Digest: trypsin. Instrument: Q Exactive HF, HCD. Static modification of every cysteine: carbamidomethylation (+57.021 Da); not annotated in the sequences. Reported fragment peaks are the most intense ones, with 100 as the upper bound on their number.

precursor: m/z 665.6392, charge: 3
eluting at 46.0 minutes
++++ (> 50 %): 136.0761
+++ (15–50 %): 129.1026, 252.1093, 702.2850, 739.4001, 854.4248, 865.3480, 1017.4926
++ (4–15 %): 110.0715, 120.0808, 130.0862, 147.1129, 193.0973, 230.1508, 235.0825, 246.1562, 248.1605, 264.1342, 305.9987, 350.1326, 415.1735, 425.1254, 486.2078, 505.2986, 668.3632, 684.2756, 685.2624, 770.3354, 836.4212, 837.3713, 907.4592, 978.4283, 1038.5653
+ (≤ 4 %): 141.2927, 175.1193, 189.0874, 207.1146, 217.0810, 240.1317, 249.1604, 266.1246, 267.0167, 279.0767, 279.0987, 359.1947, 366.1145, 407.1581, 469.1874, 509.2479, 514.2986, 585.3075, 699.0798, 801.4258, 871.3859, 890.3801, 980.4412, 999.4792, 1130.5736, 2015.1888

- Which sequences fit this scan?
  NHYASEYIYN(deam)AYKETK
Probability: 0.99
Other possibilities: n/a

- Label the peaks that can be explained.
  136.0761	immonium Y
129.1026	y1-H2O
1017.4926	y8
865.3480	b7
854.4248	y7
702.2850	b6
252.1093	b2
739.4001	y6
147.1129	y1
235.0825	b2-NH3
248.1605	y2
684.2756	b6-H2O
130.0862	y1-NH3
110.0715	immonium H
415.1735	b3
978.4283	b8
668.3632	y5
350.1326	internal YN(deam)A
505.2986	y4
685.2624	b6-NH3
230.1508	y2-H2O
836.4212	y7-H2O
486.2078	b4
1130.5736	y9
359.1947	y3-H2O
189.0874	internal SE-CO
217.0810	internal SE
509.2479	y8²⁺
999.4792	y8-H2O
279.0987	internal YN(deam)
469.1874	b4-NH3